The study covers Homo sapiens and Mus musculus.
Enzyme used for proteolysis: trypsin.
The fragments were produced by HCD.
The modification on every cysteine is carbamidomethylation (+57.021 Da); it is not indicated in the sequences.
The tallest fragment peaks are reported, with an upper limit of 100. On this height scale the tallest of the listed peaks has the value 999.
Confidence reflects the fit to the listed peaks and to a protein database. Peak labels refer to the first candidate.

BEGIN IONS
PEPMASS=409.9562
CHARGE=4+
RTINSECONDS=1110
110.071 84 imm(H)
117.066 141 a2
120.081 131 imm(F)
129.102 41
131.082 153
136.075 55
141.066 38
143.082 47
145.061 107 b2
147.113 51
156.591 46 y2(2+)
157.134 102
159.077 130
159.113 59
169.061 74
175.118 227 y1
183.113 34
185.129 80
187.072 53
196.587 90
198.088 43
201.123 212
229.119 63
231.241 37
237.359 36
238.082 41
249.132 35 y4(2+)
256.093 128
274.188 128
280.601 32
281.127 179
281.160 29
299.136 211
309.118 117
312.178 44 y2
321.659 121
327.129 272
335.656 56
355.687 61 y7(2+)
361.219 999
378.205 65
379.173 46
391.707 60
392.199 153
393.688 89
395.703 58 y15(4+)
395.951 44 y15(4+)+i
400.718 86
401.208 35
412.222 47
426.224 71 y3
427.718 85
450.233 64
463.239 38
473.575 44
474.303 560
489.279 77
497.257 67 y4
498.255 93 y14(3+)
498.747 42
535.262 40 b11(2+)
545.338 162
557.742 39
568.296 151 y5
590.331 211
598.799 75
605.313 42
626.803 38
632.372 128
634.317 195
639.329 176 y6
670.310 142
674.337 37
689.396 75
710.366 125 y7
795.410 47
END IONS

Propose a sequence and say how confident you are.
{"GSGFDRGHLAAAANHR": 0.99}